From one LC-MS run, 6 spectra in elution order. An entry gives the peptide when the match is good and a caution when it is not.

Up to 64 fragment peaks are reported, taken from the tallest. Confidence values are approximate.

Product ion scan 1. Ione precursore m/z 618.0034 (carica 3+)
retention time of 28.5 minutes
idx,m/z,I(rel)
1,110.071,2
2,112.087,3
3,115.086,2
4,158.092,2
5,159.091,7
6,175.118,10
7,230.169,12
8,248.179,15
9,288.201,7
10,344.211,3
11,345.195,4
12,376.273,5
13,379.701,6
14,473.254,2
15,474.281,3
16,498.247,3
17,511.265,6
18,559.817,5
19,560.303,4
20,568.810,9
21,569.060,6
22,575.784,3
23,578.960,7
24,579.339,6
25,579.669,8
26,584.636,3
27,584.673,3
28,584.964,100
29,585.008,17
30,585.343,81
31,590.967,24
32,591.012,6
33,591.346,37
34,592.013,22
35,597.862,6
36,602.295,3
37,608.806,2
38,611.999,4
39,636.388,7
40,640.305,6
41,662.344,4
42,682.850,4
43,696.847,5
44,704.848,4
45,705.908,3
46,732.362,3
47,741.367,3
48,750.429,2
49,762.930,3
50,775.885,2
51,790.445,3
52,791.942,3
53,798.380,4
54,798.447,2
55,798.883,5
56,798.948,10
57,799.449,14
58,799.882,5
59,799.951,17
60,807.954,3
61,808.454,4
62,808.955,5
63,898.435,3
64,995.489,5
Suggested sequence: [TMT6plex]-NFS[Phospho]SK[TMT6plex]NPYK[TMT6plex]
Match confidence: 0.98
Mods: a TMT 6/10/11-plex tag on the N-terminus, phosphorylation on S3, a TMT 6/10/11-plex tag on K5 and a TMT 6/10/11-plex tag on K9 | Precursor mass error: -0.9 ppm
Fragment matches: intact tag = 230.169; b1 = 344.211; y1 = 376.273; b6-H3PO4++ = 559.817; b3-H3PO4 = 560.303; p-H3PO4+++ = 585.343; y6++ = 597.862; b6++ = 608.806; p-H2O+++ = 611.999; y3 = 636.388; y8-H3PO4++ = 705.908; y4 = 750.429

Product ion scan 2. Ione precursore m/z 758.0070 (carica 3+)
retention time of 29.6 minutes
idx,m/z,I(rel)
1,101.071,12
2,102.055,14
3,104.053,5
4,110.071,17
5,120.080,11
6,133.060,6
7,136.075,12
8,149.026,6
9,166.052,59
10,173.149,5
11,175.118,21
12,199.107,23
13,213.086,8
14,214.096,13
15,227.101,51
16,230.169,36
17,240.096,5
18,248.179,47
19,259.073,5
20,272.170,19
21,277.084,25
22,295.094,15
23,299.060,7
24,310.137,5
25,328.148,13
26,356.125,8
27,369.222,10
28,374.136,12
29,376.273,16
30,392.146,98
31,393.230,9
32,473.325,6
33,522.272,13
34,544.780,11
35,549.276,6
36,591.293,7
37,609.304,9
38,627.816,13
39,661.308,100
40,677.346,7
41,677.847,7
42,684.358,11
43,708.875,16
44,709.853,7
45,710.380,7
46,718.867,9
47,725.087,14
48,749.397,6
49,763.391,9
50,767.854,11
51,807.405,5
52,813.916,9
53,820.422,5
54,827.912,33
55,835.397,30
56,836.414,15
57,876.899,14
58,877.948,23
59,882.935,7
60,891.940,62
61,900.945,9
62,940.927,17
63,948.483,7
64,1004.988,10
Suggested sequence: [TMT6plex]-YESPEPRPS[Phospho]LSAEQPEM[Oxidation]
Match confidence: 0.98
Mods: a TMT 6/10/11-plex tag on the N-terminus, phosphorylation on S9 and oxidation on M17 | Precursor mass error: +1.0 ppm
Fragment matches: immonium Q = 101.071; immonium E = 102.055; immonium M = 104.053; immonium Y = 136.075; y1 = 166.052; PE-CO internal = 199.107; PE internal = 227.101; intact tag = 230.169; y2-H2O = 277.084; y2 = 295.094; y3-CH4SO = 328.148; y3-H2O = 374.136; y3 = 392.146; b1 = 393.230; b2 = 522.272; b7++ = 544.780; b3-H2O = 591.293; b3 = 609.304; b9-H3PO4++ = 627.816; b10-H3PO4++ = 684.358; b12-H3PO4++ = 763.391; b11-H2O++ = 767.854; a5 = 807.405; b13-H3PO4++ = 827.912; b5 = 835.397; b13++ = 876.899; b14-H3PO4++ = 891.940; b14++ = 940.927; b16-H3PO4++ = 1004.988

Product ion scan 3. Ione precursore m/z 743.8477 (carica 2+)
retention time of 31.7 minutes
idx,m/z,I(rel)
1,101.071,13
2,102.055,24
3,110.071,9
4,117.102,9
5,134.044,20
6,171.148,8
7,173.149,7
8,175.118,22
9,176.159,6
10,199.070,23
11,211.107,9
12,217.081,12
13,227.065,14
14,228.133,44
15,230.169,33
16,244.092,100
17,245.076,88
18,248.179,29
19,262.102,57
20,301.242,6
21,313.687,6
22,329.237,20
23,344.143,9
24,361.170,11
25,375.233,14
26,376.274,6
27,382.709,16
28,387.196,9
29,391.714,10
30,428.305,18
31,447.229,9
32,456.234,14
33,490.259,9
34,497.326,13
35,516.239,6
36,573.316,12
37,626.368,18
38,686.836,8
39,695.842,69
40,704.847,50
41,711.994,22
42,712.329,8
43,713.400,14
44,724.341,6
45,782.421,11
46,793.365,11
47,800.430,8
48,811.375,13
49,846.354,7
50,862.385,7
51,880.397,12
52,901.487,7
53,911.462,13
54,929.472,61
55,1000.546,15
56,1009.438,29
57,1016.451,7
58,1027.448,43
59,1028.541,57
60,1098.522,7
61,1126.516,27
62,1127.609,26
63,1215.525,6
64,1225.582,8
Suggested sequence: [TMT6plex]-VVS[Phospho]ESSEVVQD
Match confidence: 0.99
Mods: a TMT 6/10/11-plex tag on the N-terminus and phosphorylation on S3 | Precursor mass error: +0.4 ppm
Fragment matches: immonium Q = 101.071; immonium E = 102.055; y1 = 134.044; ES-H2O internal = 199.070; ES internal = 217.081; VQ internal = 228.133; intact tag = 230.169; y2-H2O = 244.092; y2-NH3 = 245.076; y2 = 262.102; a1 = 301.242; b1 = 329.237; y3-NH3 = 344.143; y3 = 361.170; b2 = 428.305; b3-H3PO4 = 497.326; b4-H3PO4 = 626.368; b5-H3PO4 = 713.400; b4 = 724.341; b5-H2O = 793.365; b6-H3PO4 = 800.430; b5 = 811.375; b6-H2O = 880.397; b7-H3PO4 = 929.472; b7-H2O = 1009.438; b7 = 1027.448; b8-H3PO4 = 1028.541; a8 = 1098.522; b8 = 1126.516; b9-H3PO4 = 1127.609; b9 = 1225.582

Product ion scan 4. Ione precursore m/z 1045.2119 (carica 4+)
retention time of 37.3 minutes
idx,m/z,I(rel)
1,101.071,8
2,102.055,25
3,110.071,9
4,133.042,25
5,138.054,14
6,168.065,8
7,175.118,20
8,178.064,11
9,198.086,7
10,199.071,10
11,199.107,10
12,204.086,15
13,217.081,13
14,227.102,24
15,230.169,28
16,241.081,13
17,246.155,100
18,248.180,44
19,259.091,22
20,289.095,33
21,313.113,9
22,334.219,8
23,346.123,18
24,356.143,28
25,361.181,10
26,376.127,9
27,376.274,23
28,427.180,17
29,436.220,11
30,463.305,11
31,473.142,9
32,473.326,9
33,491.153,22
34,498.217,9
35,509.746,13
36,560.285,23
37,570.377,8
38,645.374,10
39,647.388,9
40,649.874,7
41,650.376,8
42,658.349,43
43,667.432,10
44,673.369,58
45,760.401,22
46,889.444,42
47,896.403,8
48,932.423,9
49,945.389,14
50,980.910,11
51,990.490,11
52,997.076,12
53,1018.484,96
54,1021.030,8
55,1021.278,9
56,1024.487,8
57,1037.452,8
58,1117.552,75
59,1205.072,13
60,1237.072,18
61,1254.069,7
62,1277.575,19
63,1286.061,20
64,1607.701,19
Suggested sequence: [TMT6plex]-ENSISEEVC[Carbamidomethyl]QSDPEEAALAGTSM[Oxidation]TC[Carbamidomethyl]TGPRS[Phospho]PSLDAR
Match confidence: 0.65
Close rivals: [TMT6plex]-ENSISEEVC[Carbamidomethyl]QSDPEEAALAGTS[Phospho]M[Oxidation]TC[Carbamidomethyl]TGPRSPSLDAR 0.15; [TMT6plex]-ENSISEEVC[Carbamidomethyl]QSDPEEAALAGT[Phospho]SM[Oxidation]TC[Carbamidomethyl]TGPRSPSLDAR 0.05; anything else 0.15
Localization is not certain.
Fragment matches, taking the likeliest candidate: immonium Q = 101.071; immonium E = 102.055; immonium C(cam) = 133.042; y1 = 175.118; SE-H2O internal = 199.071; PE-CO internal = 199.107; SE internal = 217.081; PE internal = 227.102; intact tag = 230.169; EE-H2O internal = 241.081; y2 = 246.155; EE internal = 259.091; C[Carbamidomethyl]Q internal = 289.095; SEE internal = 346.123; PEE internal = 356.143; y3 = 361.181; C[Carbamidomethyl]QS internal = 376.127; PEEA internal = 427.180; C[Carbamidomethyl]QSD internal = 491.153; PEEAA internal = 498.217; b3 = 560.285; a4 = 645.374; y6 = 658.349; b4 = 673.369; b5 = 760.401; b6 = 889.444; y17-H3PO4++ = 896.403; y17++ = 945.389; y18++ = 980.910; a7 = 990.490; b7 = 1018.484; y19++ = 1037.452; b8 = 1117.552; y24-H3PO4++ = 1237.072; b9 = 1277.575; y24++ = 1286.061; b12 = 1607.701

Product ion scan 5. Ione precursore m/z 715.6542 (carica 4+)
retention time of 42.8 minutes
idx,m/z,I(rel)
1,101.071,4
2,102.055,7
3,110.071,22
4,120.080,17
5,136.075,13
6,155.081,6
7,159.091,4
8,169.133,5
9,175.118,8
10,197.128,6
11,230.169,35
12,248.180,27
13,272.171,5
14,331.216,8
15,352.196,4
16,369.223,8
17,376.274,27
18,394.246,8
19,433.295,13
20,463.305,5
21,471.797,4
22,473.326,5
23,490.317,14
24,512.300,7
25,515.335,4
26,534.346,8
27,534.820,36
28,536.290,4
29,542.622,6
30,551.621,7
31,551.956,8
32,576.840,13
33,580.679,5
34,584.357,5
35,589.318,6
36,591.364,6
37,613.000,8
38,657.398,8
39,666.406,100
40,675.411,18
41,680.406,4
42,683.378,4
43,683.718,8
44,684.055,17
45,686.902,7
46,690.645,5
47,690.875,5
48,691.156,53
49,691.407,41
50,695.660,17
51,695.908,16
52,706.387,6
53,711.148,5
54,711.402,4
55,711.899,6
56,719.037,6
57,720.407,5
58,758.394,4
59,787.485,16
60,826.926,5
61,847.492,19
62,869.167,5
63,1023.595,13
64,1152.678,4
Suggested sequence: [TMT6plex]-TALTLGRGS[Phospho]PSK[TMT6plex]EPPVFTLPPR
Match confidence: 0.85
Close rivals: anything else 0.15
Mods: a TMT 6/10/11-plex tag on the N-terminus, phosphorylation on S9 and a TMT 6/10/11-plex tag on K12 | Precursor mass error: +1.8 ppm
Fragment matches: immonium E = 102.055; immonium F = 120.080; y1 = 175.118; intact tag = 230.169; y2 = 272.171; b1 = 331.216; y3-NH3 = 352.196; y3 = 369.223; b7++ = 471.797; y9++ = 512.300; b3 = 515.335; b9-H3PO4++ = 534.820; K[TMT6plex]EP internal = 584.357; b13+++ = 613.000; p-H3PO4++++ = 691.156; p-H3PO4++++ iso1 = 691.407; p-H2O++++ = 711.148; p-H2O++++ iso1 = 711.402; y13++ = 847.492; y9 = 1023.595

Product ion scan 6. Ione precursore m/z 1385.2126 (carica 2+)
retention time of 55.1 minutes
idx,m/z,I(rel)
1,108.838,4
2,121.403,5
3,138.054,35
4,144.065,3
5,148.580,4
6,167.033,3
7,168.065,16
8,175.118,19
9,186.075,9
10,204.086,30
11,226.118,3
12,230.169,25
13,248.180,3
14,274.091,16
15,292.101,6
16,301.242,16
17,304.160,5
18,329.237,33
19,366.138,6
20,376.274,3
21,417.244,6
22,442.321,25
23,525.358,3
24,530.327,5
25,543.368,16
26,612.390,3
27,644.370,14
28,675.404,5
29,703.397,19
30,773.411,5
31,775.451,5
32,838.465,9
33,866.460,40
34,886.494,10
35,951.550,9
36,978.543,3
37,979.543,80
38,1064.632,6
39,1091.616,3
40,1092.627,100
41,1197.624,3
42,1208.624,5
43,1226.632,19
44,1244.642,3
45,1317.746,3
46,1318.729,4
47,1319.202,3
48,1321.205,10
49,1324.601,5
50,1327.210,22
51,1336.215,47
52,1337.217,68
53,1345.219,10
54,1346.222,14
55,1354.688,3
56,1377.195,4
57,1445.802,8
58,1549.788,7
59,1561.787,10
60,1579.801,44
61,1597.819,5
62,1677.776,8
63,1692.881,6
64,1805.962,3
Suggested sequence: [TMT6plex]-VLTC[Carbamidomethyl]YLLPQQPSSS[Phospho]LENLLER
Match confidence: 0.45
Close rivals: [TMT6plex]-VLTC[Carbamidomethyl]YLLPQQPSS[Phospho]SLENLLER 0.30; [TMT6plex]-VLTC[Carbamidomethyl]YLLPQQPS[Phospho]SSLENLLER 0.20
Localization is not certain.
Fragment matches, taking the likeliest candidate: y1 = 175.118; PQ internal = 226.118; intact tag = 230.169; a1 = 301.242; y2 = 304.160; b1 = 329.237; y3 = 417.244; b2 = 442.321; b3-H2O = 525.358; y4 = 530.327; b3 = 543.368; y5 = 644.370; a4 = 675.404; b4 = 703.397; y6 = 773.411; a5 = 838.465; b5 = 866.460; y7 = 886.494; a6 = 951.550; b6 = 979.543; a7 = 1064.632; b7 = 1092.627; y11-H3PO4 = 1226.632; b9 = 1317.746; y11 = 1324.601; p-H3PO4++ = 1336.215; y12-H3PO4 = 1354.688; b10 = 1445.802; y14-H3PO4 = 1579.801; y14 = 1677.776; y15-H3PO4 = 1692.881; y16-H3PO4 = 1805.962

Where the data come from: The sample was obtained from Danio rerio. Sample details: material: liver; extract: IMAC phosphopeptide enrichment; tmt mix: wild type and elovl6 knockout livers. Proteolysis was carried out with trypsin. Measured on Q Exactive Plus (HCD).